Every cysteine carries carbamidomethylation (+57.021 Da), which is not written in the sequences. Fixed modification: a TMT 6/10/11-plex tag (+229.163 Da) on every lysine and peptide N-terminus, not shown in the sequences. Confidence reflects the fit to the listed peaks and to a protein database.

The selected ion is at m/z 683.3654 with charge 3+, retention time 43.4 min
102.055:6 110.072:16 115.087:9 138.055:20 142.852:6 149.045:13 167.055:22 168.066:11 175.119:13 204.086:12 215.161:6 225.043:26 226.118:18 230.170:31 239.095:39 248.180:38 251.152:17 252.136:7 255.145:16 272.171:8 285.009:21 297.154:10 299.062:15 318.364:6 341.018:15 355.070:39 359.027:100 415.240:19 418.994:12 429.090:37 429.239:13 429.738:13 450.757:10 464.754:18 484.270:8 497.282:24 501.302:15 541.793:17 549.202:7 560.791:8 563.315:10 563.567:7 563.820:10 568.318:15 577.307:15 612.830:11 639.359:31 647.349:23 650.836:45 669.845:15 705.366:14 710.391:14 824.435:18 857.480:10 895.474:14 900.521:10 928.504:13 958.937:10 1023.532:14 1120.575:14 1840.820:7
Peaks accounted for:
  175.119 y1
  226.118 int APG
  230.170 tag ion
  251.152 b2++
  255.145 y2-NH3
  272.171 y2
  297.154 int APQ
  429.239 b6++
  429.738 b6++ isotope
  464.754 b7++
  484.270 b2-NH3
  497.282 y4
  501.302 b2
  541.793 b9++
  560.791 y12++
  568.318 y5
  577.307 b10++
  612.830 b11++
  639.359 y6
  669.845 b12++
  705.366 b13++
  710.391 y7
  824.435 y8
  895.474 y9
  928.504 b7
  1023.532 y11
  1120.575 y12
Ranked matches:
* RDPGTTAPGAANAAAPQPR	99%
Modified residues: only the fixed ones; Calculated monoisotopic mass: 2047.0762 Da; Explained intensity: 39%; Backbone bonds with an ion: 13 of 18; Protein: Lysyl oxidase homolog (LOX, A0A8C0Q980); Taxon: Canis lupus; Order not shown by the fragments: R1-D2, P3-T6, P16-Q17

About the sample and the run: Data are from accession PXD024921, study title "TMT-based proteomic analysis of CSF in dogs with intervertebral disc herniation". Sampled organism(s): Canis lupus familiaris. The study profiles cerebrospinal fluid proteins in dogs with intervertebral disc herniation and in healthy control dogs, to find disease-related proteins and pathways. Nine affected and six healthy dogs were labelled with TMT 10-plex across two multiplexed experiments, each including a pooled internal standard. Metabolomics was done separately. CSF proteins (35 µg) reduced, alkylated, acetone-precipitated, trypsin-digested, TMT 10-plex labelled with pooled internal standard (131); nano-LC on 50 cm PepMap C18, 120 min gradient, Q Exactive Plus positive DDA Top8. Sample details: material: cerebrospinal fluid; multiplexed groups: intervertebral disc herniation and healthy control, with pooled internal standard. The digesting enzyme was trypsin. The instrument was Q Exactive Plus.